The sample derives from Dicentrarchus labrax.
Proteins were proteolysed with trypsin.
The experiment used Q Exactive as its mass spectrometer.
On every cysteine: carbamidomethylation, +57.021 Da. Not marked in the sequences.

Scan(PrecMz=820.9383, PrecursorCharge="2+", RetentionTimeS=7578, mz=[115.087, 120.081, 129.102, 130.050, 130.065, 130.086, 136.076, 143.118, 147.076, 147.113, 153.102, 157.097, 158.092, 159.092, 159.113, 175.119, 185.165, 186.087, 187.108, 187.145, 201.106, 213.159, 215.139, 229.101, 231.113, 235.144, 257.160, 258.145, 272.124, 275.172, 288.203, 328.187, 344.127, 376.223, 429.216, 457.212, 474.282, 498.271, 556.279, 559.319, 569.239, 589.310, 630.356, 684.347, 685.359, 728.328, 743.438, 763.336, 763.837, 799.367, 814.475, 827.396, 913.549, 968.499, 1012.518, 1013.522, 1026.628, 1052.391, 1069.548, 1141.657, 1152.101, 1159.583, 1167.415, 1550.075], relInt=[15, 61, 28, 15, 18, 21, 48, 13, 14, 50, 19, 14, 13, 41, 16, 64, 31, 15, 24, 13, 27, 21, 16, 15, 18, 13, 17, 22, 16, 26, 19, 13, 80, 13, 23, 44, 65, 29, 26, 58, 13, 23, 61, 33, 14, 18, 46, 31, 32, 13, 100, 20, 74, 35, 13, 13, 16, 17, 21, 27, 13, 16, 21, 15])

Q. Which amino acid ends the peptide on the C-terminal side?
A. Lysine, K.

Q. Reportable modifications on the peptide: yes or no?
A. No, nothing to report.

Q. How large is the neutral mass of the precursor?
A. By the relation M = (m/z − 1.00728) × 2, M is 1639.862 Da.

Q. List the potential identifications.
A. VGDPMDLVALAGQVQK
How sure: 99%

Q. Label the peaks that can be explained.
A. {"y1": 147.113, "y2": 275.172, "y5": 559.319, "y6": 630.356, "y7": 743.438, "y8": 814.475, "y9": 913.549, "y10": 1026.628, "y11": 1141.657, "b2": 157.097, "b3": 272.124, "b7": 728.328, "b8": 827.396, "y1-NH3": 130.086, "y2-H2O": 257.160, "y2-NH3": 258.145, "a2": 129.102, "internal DLV": 328.187, "internal DPM": 344.127, "internal PMDL": 457.212, "internal PMDLV": 556.279}

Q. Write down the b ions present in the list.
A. b2, b3, b7 and b8.

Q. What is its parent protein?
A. Chromosome 1 open reading frame 50 (cunh1orf50, E6ZGA2), residues 40 to 55.

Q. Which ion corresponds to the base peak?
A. m/z: 814.475 | Ion: y8 | Description: the last 8 residues (ALAGQVQK), charge 1+

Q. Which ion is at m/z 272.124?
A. Ion b3 is the peak at m/z 272.124: the first 3 residues (VGD), charge 1+.